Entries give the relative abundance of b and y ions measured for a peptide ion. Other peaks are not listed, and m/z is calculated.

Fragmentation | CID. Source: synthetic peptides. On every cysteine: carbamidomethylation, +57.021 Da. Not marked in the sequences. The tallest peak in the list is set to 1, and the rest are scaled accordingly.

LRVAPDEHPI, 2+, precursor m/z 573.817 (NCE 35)
229.155|0.618(y(2)) 269.179|0.001(b(5) 2+) 270.192|0.021(b(2)) 354.172|0.001(y(6) 2+) 366.214|0.027(y(3)) 369.261|0.009(b(3)) 391.214|0.004(b(7) 2+) 439.224|0.001(y(8) 2+) 440.298|0.082(b(4)) 459.743|0.530(b(8) 2+)
495.256|0.398(y(4)) 508.270|0.098(b(9) 2+) 517.275|0.365(y(9) 2+) 537.351|0.011(b(5)) 610.283|0.002(y(5)) 652.378|0.903(b(6)) 707.336|0.073(y(6)) 778.373|0.017(y(7)) 781.420|0.269(b(7)) 877.441|0.042(y(8))
918.479|1.000(b(8)) 1015.532|0.002(b(9)) 1033.542|0.001(y(9))

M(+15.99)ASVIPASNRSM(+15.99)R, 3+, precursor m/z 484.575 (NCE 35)
175.119|0.034(y(1)) 205.097|0.002(y(3) 2+) 219.080|0.216(b(2)) 283.147|0.003(y(4) 2+) 306.112|0.056(b(3)) 322.154|0.008(y(2)) 340.169|0.005(y(5) 2+) 383.685|0.022(y(6) 2+) 405.180|0.034(b(4)) 409.186|0.066(y(3))
419.203|0.016(y(7) 2+) 467.730|0.390(y(8) 2+) 518.264|0.032(b(5)) 522.269|0.015(b(10) 2+) 524.272|0.245(y(9) 2+) 565.287|0.048(y(4)) 573.806|0.273(y(10) 2+) 615.317|0.016(b(6)) 617.322|1.000(y(11) 2+) 652.841|0.192(y(12) 2+)
679.330|0.009(y(5)) 686.354|0.010(b(7)) 766.362|0.007(y(6)) 773.386|0.044(b(8)) 887.429|0.010(b(9)) 934.452|0.001(y(8)) 1130.562|0.001(b(11))

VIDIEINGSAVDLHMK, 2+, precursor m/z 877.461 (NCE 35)
328.187|0.246(b(3)) 415.212|0.028(y(3)) 441.271|0.584(b(4)) 450.734|0.056(y(8) 2+) 479.245|0.032(y(9) 2+) 528.296|0.109(y(4)) 536.266|0.014(y(10) 2+) 570.313|0.116(b(5)) 592.808|0.052(y(11) 2+) 683.397|0.493(b(6))
738.888|0.188(b(14) 2+) 742.392|0.069(y(6)) 771.385|0.191(y(14) 2+) 797.440|0.181(b(7)) 804.409|0.221(b(15) 2+) 813.429|1.000(y(7)) 827.927|0.177(y(15) 2+) 854.462|0.637(b(8)) 900.461|0.122(y(8)) 957.482|0.061(y(9))
1012.531|0.088(b(10)) 1071.525|0.114(y(10)) 1111.599|0.024(b(11)) 1184.609|0.595(y(11)) 1226.626|0.033(b(12)) 1313.652|0.332(y(12)) 1339.710|0.016(b(13)) 1426.736|0.156(y(13)) 1607.810|0.225(b(15))

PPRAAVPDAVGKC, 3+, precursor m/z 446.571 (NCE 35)
154.075|0.001(y(2) 2+) 176.111|0.001(b(3) 2+) 179.048|0.070(y(1)) 195.113|0.002(b(2)) 211.629|0.003(b(4) 2+) 232.120|0.012(y(4) 2+) 247.148|0.023(b(5) 2+) 267.639|0.010(y(5) 2+) 296.682|0.158(b(6) 2+) 307.143|0.010(y(2))
325.152|0.002(y(6) 2+) 345.208|0.079(b(7) 2+) 351.214|0.006(b(3)) 364.165|0.267(y(3)) 373.679|1.000(y(7) 2+) 402.722|0.194(b(8) 2+) 422.251|0.007(b(4)) 423.213|0.019(y(8) 2+) 438.240|0.085(b(9) 2+) 463.233|0.122(y(4))
487.775|0.065(b(10) 2+) 493.288|0.055(b(5)) 494.250|0.015(y(10) 2+) 516.285|0.014(b(11) 2+) 534.270|0.167(y(5)) 572.301|0.010(y(11) 2+) 580.333|0.072(b(12) 2+) 592.357|0.718(b(6)) 620.827|0.085(y(12) 2+) 649.297|0.111(y(6))
689.409|0.001(b(7)) 746.350|0.126(y(7)) 804.436|0.028(b(8)) 845.419|0.001(y(8)) 875.473|0.036(b(9)) 974.542|0.013(b(10)) 1031.563|0.008(b(11))

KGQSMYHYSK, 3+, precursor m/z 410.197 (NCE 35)
147.113|0.124(y(1)) 186.124|0.067(b(2)) 199.108|0.123(y(3) 2+) 201.111|0.062(b(4) 2+) 234.145|0.150(y(2)) 267.637|0.260(y(4) 2+) 314.182|0.450(b(3)) 348.163|0.150(b(6) 2+) 349.169|0.240(y(5) 2+) 397.208|0.349(y(3))
414.689|0.035(y(6) 2+) 416.692|0.062(b(7) 2+) 458.205|0.116(y(7) 2+) 498.224|0.246(b(8) 2+) 522.234|0.276(y(8) 2+) 532.255|0.284(b(5)) 534.267|0.257(y(4)) 541.740|0.336(b(9) 2+) 550.745|1.000(y(9) 2+) 695.318|0.094(b(6))
697.330|0.151(y(5)) 828.371|0.042(y(6)) 832.377|0.022(b(7)) 915.403|0.091(y(7))

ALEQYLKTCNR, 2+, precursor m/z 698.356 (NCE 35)
289.162|0.033(y(2)) 314.171|0.056(b(3)) 339.671|0.006(y(5) 2+) 396.213|0.013(y(6) 2+) 442.230|0.080(b(4)) 449.193|0.213(y(3)) 474.263|0.023(b(8) 2+) 477.745|0.043(y(7) 2+) 541.774|0.312(y(8) 2+) 550.240|1.000(y(4))
554.279|0.001(b(9) 2+) 605.293|0.228(b(5)) 606.296|0.564(y(9) 2+) 611.300|0.009(b(10) 2+) 662.838|0.166(y(10) 2+) 678.335|0.754(y(5)) 718.377|0.168(b(6)) 791.419|0.676(y(6)) 846.472|0.043(b(7)) 947.520|0.097(b(8))
954.483|0.518(y(7)) 1082.541|0.163(y(8)) 1107.550|0.017(b(9)) 1211.584|0.097(y(9)) 1221.593|0.041(b(10))

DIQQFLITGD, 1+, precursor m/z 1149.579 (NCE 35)
357.177|0.002(b(3)) 405.198|0.001(y(4)) 485.235|0.035(b(4)) 518.282|0.003(y(5)) 632.304|0.094(b(5)) 665.350|0.023(y(6)) 745.388|0.345(b(6)) 793.409|0.025(y(7)) 858.472|1.000(b(7)) 921.468|0.033(y(8))
959.520|0.722(b(8)) 1016.541|0.227(b(9)) 1034.552|0.010(y(9))

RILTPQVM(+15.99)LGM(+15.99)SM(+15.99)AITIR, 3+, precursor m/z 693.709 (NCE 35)
270.192|0.020(b(2)) 287.190|0.007(y(5) 2+) 288.203|0.060(y(2)) 291.192|0.002(b(5) 2+) 355.221|0.031(b(6) 2+) 383.277|0.068(b(3)) 389.251|0.535(y(3)) 404.223|0.054(y(7) 2+) 404.756|0.054(b(7) 2+) 478.273|0.189(b(8) 2+)
484.324|0.206(b(4)) 502.335|0.104(y(4)) 506.252|0.090(y(9) 2+) 534.815|0.227(b(9) 2+) 562.794|0.143(y(10) 2+) 563.326|0.261(b(10) 2+) 573.372|0.155(y(5)) 581.377|0.033(b(5)) 636.311|0.277(y(11) 2+) 636.844|0.277(b(11) 2+)
680.360|0.112(b(12) 2+) 709.436|0.111(b(6)) 720.407|0.063(y(6)) 749.875|0.020(y(13) 2+) 753.878|0.130(b(13) 2+) 789.396|0.246(b(14) 2+) 798.401|0.280(y(14) 2+) 807.439|0.136(y(7)) 808.504|0.142(b(7)) 845.938|1.000(b(15) 2+)
848.925|0.107(y(15) 2+) 896.462|0.222(b(16) 2+) 905.467|0.016(y(16) 2+) 953.004|0.318(b(17) 2+) 954.475|0.205(y(8)) 955.539|0.141(b(8)) 962.009|0.020(y(17) 2+) 1011.496|0.231(y(9)) 1068.623|0.064(b(9)) 1124.580|0.063(y(10))
1125.645|0.065(b(10)) 1271.616|0.027(y(11)) 1272.680|0.025(b(11)) 1359.712|0.003(b(12)) 1370.684|0.005(y(12)) 1577.785|0.002(b(14))

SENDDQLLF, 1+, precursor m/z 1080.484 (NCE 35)
331.125|0.015(b(3)) 392.254|0.002(y(3)) 446.152|0.027(b(4)) 520.313|0.037(y(4)) 561.179|0.051(b(5)) 689.237|0.068(b(6)) 750.367|0.074(y(6)) 802.321|0.454(b(7)) 864.410|0.062(y(7)) 915.405|1.000(b(8))
993.452|0.017(y(8))

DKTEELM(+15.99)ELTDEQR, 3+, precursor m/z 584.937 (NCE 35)
173.092|0.001(b(3) 2+) 175.119|0.012(y(1)) 244.129|0.048(b(2)) 274.127|0.006(y(4) 2+) 302.135|0.002(b(5) 2+) 303.178|0.097(y(2)) 324.651|0.099(y(5) 2+) 345.177|0.022(b(3)) 358.677|0.014(b(6) 2+) 381.193|0.054(y(6) 2+)
432.194|0.301(b(7) 2+) 432.220|0.301(y(3)) 445.714|0.048(y(7) 2+) 474.219|0.065(b(4)) 496.716|0.153(b(8) 2+) 519.232|0.178(y(8) 2+) 547.247|0.448(y(4)) 553.258|0.440(b(9) 2+) 575.774|0.112(y(9) 2+) 603.782|0.325(b(10) 2+)
640.295|0.039(y(10) 2+) 648.295|1.000(y(5)) 661.295|0.121(b(11) 2+) 704.817|0.013(y(11) 2+) 716.346|0.239(b(6)) 725.816|0.111(b(12) 2+) 755.341|0.101(y(12) 2+) 761.379|0.117(y(6)) 789.846|0.132(b(13) 2+) 819.388|0.003(y(13) 2+)
863.382|0.102(b(7)) 890.421|0.141(y(7)) 992.424|0.196(b(8)) 1037.457|0.005(y(8)) 1105.508|0.053(b(9)) 1206.556|0.005(b(10)) 1279.583|0.001(y(10)) 1321.583|0.001(b(11)) 1450.625|0.001(b(12))

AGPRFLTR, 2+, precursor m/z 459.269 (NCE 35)
175.119|0.933(y(1)) 226.119|0.016(b(3)) 265.148|0.004(b(5) 2+) 276.167|0.185(y(2)) 321.690|0.029(b(6) 2+) 372.214|0.091(b(7) 2+) 382.220|0.253(b(4)) 389.251|0.265(y(3)) 395.240|0.209(y(6) 2+) 423.751|0.292(y(7) 2+)
529.288|0.107(b(5)) 536.319|0.917(y(4)) 642.372|0.670(b(6)) 692.420|0.019(y(5)) 743.420|1.000(b(7)) 789.473|0.028(y(6)) 846.494|0.004(y(7))

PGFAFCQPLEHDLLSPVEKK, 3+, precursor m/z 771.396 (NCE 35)
252.163|0.033(y(4) 2+) 275.208|0.065(y(2)) 302.150|0.141(b(3)) 344.205|0.041(y(6) 2+) 373.187|0.202(b(4)) 404.250|0.039(y(3)) 457.289|0.037(y(8) 2+) 503.319|0.073(y(4)) 514.803|0.059(y(9) 2+) 520.255|0.128(b(5))
583.332|0.305(y(10) 2+) 600.372|0.219(y(5)) 642.795|0.160(b(11) 2+) 647.854|0.167(y(11) 2+) 680.286|0.159(b(6)) 687.404|0.534(y(6)) 700.309|0.616(b(12) 2+) 704.396|0.172(y(12) 2+) 756.851|0.297(b(13) 2+) 800.488|0.226(y(7))
813.393|0.128(b(14) 2+) 856.909|0.220(b(15) 2+) 896.967|0.310(y(15) 2+) 905.397|0.098(b(8)) 905.435|0.098(b(16) 2+) 913.572|0.287(y(8)) 970.501|1.000(y(16) 2+) 1006.019|0.297(y(17) 2+) 1018.482|0.053(b(9)) 1019.491|0.171(b(18) 2+)
1028.599|0.221(y(9)) 1079.554|0.246(y(18) 2+) 1083.538|0.236(b(19) 2+) 1108.064|0.347(y(19) 2+) 1147.524|0.091(b(10)) 1165.658|0.080(y(10)) 1284.583|0.021(b(11)) 1294.700|0.019(y(11)) 1399.610|0.006(b(12)) 1407.784|0.013(y(12))
1504.837|0.021(y(13)) 1712.810|0.022(b(15))

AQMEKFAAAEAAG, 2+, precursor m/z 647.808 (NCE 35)
200.103|0.013(b(2)) 218.114|0.015(y(3)) 331.143|0.010(b(3)) 347.156|0.042(y(4)) 368.178|0.001(b(6) 2+) 418.193|0.055(y(5)) 418.219|0.055(y(9) 2+) 439.215|0.004(b(8) 2+) 460.186|0.028(b(4)) 474.734|0.026(b(9) 2+)
489.230|0.055(y(6)) 539.255|0.169(b(10) 2+) 548.261|0.009(y(11) 2+) 574.774|1.000(b(11) 2+) 588.281|0.052(b(5)) 610.292|0.764(b(12) 2+) 612.290|0.009(y(12) 2+) 707.336|0.012(y(8)) 735.349|0.029(b(6)) 806.387|0.116(b(7))
835.431|0.014(y(9)) 877.424|0.114(b(8)) 948.461|0.158(b(9)) 964.473|0.015(y(10)) 1077.503|0.091(b(10)) 1095.514|0.042(y(11)) 1148.541|0.022(b(11))